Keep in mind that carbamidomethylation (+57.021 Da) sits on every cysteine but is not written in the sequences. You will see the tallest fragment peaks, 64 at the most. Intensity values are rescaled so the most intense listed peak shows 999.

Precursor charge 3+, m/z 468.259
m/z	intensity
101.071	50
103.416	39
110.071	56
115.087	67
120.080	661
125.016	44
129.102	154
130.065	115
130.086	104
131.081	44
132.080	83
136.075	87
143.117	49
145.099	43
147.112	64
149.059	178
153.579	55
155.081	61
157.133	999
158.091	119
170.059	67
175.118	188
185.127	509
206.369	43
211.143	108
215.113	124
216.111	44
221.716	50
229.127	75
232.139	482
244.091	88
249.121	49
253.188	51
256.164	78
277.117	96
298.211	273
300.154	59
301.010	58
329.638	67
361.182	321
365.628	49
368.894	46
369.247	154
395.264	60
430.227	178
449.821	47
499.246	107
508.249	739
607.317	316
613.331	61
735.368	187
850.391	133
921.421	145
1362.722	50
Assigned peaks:
175.118  y1+
232.139  y2+
361.182  y3+
508.249  y4+
607.317  y5+
735.368  y7+
185.127  b2+
298.211  b3+
369.247  b4+
158.091  y1-NH3+
215.113  y2-NH3+
157.133  a2+
244.091  int. ADG
249.121  int. FE-CO
256.164  int. ALA
277.117  int. FE
300.154  int. LAD
120.080  F immonium
Sequence: AILALADGAVFEGR
P(correct): 0.99
Mods: none
Elemental formula: C63H103N17O19
Cleavages seen: 9 of 13
Species: Nitrospira moscoviensis

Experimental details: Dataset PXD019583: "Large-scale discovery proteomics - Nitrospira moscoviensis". The material is from Nitrospira moscoviensis. The sample: run type: fraction series; strain: M-1; genome: NZ_CP011801.1; material: cells; medium: NOB mineral salts medium with nitrite; setting: membrane bioreactor, steady state; extract: soluble protein fraction, high pH reversed-phase fractionated; fraction: high pH fraction 6. Proteins were cut into peptides with trypsin. The mass spectrometer used for acquisition was Q Exactive.